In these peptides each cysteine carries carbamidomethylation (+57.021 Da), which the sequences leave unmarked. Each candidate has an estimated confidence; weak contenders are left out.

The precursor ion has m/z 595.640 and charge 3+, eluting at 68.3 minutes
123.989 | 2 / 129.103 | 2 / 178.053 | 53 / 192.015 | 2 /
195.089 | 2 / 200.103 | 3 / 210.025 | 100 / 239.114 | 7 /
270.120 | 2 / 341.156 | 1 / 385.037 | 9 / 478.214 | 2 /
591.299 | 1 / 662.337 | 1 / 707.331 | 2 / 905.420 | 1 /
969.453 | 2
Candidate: THKSAIELNEALHAHN (0.90)
Mods: none; Elemental formula: C76H121N25O25; Share of listed intensity explained: 8%; Bond coverage: 7 of 15; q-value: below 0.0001; Species: Pseudomonas putida; Observed mass: 1783.898 Da
Marked peaks:
239.114	b2
270.120	y2
341.156	y3
478.214	y4
591.299	y5
662.337	y6
905.420	y8

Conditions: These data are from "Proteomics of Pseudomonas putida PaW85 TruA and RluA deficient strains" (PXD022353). Species: Pseudomonas putida KT2440. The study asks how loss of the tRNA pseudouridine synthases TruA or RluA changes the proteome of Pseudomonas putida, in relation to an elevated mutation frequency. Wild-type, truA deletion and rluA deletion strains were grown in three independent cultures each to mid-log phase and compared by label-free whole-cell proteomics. The sample: strain: PaW85 (KT2440 isogenic); material: whole cells; genotype: rluA deletion; medium: M9 glucose + casamino acids; time: mid-log phase. The enzyme used for digestion was trypsin. Instrument: LTQ Orbitrap XL.